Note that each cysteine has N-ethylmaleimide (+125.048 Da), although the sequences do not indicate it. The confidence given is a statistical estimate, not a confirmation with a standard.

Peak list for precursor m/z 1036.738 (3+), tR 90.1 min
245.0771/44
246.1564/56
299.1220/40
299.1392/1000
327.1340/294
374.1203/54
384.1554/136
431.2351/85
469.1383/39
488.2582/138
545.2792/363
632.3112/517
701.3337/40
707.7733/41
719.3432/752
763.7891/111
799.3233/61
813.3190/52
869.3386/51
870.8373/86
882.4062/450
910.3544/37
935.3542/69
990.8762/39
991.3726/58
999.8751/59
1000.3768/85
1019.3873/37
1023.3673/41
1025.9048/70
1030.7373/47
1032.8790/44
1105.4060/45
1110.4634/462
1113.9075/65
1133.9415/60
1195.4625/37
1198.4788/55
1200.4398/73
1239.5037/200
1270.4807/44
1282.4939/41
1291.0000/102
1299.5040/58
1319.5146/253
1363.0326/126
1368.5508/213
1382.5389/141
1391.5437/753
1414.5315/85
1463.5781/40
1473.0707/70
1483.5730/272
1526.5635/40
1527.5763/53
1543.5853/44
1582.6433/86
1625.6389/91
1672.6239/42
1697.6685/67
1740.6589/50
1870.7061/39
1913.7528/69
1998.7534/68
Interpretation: YYGSGGEQSEHSEDVDEECYSSGGGGAAR
How sure: 99%
Elemental formula: C126H178N36O55S; Calculated mass: 3107.1959 Da; Matched intensity: 90%; Cleavages seen: 22 of 28; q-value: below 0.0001; Protein: LP18708p (nocte, Q9W2U7); Species: Drosophila melanogaster; Order not shown by the fragments: G6-Q8, S9-E10, G25-A27, A28-R29
Peak identities: 246.1564 = y2, 431.2351 = y5, 488.2582 = y6, 545.2792 = y7, 632.3112 = y8, 719.3432 = y9, 882.4062 = y10, 1110.4634 = y11, 1239.5037 = y12, 1368.5508 = y13, 1483.5730 = y14, 1582.6433 = y15, 1697.6685 = y16, 1913.7528 = y18, 1025.9048 = y19^2, 1133.9415 = y21^2, 1291.0000 = y24^2, 1319.5146 = y25^2, 1363.0326 = y26^2, 1391.5437 = y27^2, 1473.0707 = y28^2, 327.1340 = b2, 384.1554 = b3, 1195.4625 = b11, 1282.4939 = b12, 1526.5635 = b14, 763.7891 = b14^2, 1625.6389 = b15, 813.3190 = b15^2, 1740.6589 = b16, 870.8373 = b16^2, 935.3542 = b17^2, 1998.7534 = b18, 999.8751 = b18^2, 1113.9075 = b19^2, 701.3337 = y9-H2O, 1382.5389 = y27-H2O^2, 990.8762 = b18-H2O^2, 991.3726 = b18-NH3^2, 299.1392 = a2, 1030.7373 = prec-H2O^3, 245.0771 = ED internal, 374.1203 = DEE internal, 1000.3768 = b18^2 isotope, 1527.5763 = b14 isotope

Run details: Sample origin: Drosophila melanogaster. Experimental condition: strain: S2R+; material: cells; genotype: control knockdown (lacZ dsRNA). Protease: trypsin. Mass spectrometer Q Exactive Plus, fragmentation HCD.